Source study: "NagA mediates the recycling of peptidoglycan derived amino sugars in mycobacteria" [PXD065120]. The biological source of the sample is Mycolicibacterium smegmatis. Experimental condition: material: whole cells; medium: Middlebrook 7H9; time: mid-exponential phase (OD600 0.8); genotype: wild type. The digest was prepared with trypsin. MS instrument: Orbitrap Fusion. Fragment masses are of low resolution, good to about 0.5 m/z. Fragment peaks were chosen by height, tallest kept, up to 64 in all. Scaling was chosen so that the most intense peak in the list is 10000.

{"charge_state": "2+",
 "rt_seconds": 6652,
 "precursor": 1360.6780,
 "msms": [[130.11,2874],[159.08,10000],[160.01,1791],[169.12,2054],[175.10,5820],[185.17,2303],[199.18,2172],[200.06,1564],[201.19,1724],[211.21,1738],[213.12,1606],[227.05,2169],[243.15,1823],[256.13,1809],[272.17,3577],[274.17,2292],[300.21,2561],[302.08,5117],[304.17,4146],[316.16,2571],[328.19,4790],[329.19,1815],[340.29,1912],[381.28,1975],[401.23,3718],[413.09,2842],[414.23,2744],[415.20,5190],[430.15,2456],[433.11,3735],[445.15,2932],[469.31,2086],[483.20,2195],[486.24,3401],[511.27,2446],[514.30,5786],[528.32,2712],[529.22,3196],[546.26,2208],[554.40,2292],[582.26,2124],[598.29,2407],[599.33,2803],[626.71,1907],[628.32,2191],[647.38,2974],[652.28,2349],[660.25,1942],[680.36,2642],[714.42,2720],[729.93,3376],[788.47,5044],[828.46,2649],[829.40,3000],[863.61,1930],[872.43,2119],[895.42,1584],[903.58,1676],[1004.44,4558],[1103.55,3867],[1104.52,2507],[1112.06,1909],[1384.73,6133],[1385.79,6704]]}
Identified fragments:
- y1 +R, 175.10
- y2 +E, 304.17
- y3 +E, 433.11
- y4 +I, 546.26
- y6 +EL, 788.47
- y7 +D, 903.58
- y8 +T, 1004.44
- y9 +V, 1103.55
- y12 +PAL, 1384.73
- b2 +LV, 213.12
- b3 +D, 328.19
- b4 +W, 514.30
- b7 +LNS, 828.46
- y3-H2O, 415.20
- y4-H2O, 528.32
- y4-NH3, 529.22
- a2, 185.17
- a3, 300.21
- a4, 486.24
- a5, 599.33
- immonium W, 159.08
- y9 M+1, 1104.52
Possible peptides:
- LVDWLNSMVYDPALVTDELIEER (0.99)
Mods: none
Bond coverage: 13 of 22
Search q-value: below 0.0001